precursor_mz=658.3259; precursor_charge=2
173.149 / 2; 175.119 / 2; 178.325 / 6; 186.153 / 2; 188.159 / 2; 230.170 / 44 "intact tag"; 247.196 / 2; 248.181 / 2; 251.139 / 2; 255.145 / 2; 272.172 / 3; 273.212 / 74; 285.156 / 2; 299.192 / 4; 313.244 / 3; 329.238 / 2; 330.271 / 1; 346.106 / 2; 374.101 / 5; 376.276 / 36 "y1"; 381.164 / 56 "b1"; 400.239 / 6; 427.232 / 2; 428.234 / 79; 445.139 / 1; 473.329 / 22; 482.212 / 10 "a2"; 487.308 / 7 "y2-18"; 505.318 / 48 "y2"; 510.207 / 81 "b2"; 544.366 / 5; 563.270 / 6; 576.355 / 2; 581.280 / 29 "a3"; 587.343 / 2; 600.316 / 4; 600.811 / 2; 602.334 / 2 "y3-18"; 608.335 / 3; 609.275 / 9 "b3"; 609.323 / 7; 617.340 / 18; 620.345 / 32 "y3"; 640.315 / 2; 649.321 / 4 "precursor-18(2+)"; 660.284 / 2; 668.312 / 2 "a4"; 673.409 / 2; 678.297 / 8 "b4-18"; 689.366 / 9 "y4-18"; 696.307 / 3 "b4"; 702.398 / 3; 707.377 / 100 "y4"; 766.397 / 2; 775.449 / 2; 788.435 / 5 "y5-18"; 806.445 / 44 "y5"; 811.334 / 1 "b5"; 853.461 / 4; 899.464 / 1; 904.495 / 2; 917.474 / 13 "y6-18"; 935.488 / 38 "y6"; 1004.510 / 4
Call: (tmt)-C(triox)EVSDEK(tmt)
Conf.: probable, 90%
Mods: a TMT 6/10/11-plex tag on the N-terminus, trioxidation on C1 and a TMT 6/10/11-plex tag on K7 | Calculated monoisotopic mass: 1314.6379 Da | Precursor mass error: -0.5 ppm | Intensity explained: 66% | Bond coverage: 6 of 6 | From protein: Myosin-binding protein C, fast-type (Mybpc2, Q5XKE0) | Organism: Mus musculus | Precursor neutral mass: 1314.637 Da | Order not shown by the fragments: none

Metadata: This one is from Mus musculus. Protein digestion was performed with trypsin. The measurements were made on Orbitrap Fusion Lumos.